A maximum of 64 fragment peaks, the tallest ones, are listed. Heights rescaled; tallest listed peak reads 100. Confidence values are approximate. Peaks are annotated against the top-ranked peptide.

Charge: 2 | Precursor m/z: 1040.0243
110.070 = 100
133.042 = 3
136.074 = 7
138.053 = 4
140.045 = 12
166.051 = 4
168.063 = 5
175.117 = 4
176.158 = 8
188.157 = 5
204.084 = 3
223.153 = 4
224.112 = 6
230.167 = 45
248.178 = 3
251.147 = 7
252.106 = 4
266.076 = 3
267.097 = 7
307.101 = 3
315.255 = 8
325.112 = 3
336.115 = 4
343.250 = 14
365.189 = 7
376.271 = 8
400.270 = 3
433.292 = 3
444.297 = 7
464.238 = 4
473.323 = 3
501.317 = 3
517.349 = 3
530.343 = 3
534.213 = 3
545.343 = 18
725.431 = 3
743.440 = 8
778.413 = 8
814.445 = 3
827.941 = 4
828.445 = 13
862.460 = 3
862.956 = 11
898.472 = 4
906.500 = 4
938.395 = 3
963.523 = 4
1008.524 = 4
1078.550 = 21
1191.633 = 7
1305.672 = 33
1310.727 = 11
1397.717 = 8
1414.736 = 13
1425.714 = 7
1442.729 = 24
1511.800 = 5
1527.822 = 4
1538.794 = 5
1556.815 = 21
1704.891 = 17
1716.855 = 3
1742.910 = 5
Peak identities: y1 +M[+15.9949] 166.051, y2 +T 267.097, b1 +[+229.1629]-L 343.250, b2 +T 444.297, b3 +T 545.343, b5 +PT 743.440, b6 +Y 906.500, b7 +G 963.523, b8 +D 1078.550, b9 +L 1191.633, b10 +N 1305.672, b11 +H 1442.729, b12^2+ +L 778.413, b13^2+ +V 827.941, b5-H2O 725.431, b11-NH3 1425.714, b12-NH3 1538.794, b14-H2O^2+ 862.460, b15-NH3^2+ 898.472, a1 315.255, a3 517.349, a11 1414.736, HL-CO internal 223.153, NH-CO internal 224.112, HL internal 251.147, NH internal 252.106, YGD internal 336.115, LNH internal 365.189, PTYGD internal 534.213, immonium H 110.070, immonium Y 136.074, cleaved tag 230.167
Peptide call: [+229.1629]-LTTPTYGDLNHLVSATM[+15.9949], 99%
Error: -10.4 ppm; Intensity explained: 67%; Backbone bonds with an ion: 14 of 16; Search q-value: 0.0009; Neutral mass: 2078.034 Da; Peptide ends: one end was not made by the enzyme; Stretches of unproven order: P4-T5, S14-A15

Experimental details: Derived from Nematostella vectensis. Experimental condition: material: decellularized mesoglea (extracellular matrix). Cleavage enzyme: trypsin. Source instrument: Q Exactive.